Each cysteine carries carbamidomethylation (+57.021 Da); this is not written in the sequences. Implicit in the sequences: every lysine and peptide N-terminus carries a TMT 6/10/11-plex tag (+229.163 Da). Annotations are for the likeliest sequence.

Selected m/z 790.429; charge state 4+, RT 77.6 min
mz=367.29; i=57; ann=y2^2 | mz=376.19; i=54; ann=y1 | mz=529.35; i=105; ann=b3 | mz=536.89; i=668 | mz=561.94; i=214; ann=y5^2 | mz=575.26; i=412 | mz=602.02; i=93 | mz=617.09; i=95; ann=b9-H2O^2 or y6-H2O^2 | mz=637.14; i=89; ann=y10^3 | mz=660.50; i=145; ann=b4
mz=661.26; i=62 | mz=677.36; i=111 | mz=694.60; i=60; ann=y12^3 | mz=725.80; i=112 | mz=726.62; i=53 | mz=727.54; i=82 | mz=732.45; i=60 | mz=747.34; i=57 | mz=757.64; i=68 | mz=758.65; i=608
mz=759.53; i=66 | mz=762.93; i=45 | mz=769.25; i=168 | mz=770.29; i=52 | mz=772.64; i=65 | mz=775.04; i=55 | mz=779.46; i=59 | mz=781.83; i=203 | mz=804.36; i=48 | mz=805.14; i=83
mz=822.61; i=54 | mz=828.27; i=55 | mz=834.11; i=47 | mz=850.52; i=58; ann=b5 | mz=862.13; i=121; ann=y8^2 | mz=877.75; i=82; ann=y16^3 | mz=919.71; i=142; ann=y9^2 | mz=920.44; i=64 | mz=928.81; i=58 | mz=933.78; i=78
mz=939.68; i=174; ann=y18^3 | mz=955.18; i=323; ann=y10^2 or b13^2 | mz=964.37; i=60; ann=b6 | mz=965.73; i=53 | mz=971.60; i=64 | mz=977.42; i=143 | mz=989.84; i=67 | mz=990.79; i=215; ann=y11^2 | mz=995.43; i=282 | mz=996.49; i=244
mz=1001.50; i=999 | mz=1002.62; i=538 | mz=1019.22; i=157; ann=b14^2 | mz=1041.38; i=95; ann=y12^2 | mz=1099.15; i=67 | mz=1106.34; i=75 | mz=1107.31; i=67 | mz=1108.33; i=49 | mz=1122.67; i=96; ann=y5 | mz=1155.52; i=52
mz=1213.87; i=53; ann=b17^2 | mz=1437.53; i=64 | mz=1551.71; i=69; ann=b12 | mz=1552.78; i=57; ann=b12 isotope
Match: LGEMW[Trp->Kynurenin]NNTAADDKQPYEKK
Probability correct: 0.90
Modified residues: oxidation to kynurenine on W5; Chemical formula: C128[13C]16H228N30[15N]4O42S; Matched intensity: 28%; Bond coverage: 14 of 18; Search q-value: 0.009; Observed mass: 3157.687 Da

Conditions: The biological source of the sample is Homo sapiens. Cleaved with trypsin. Acquired on Orbitrap Fusion Lumos with CID. Expect fragment mass errors of up to 0.5 m/z.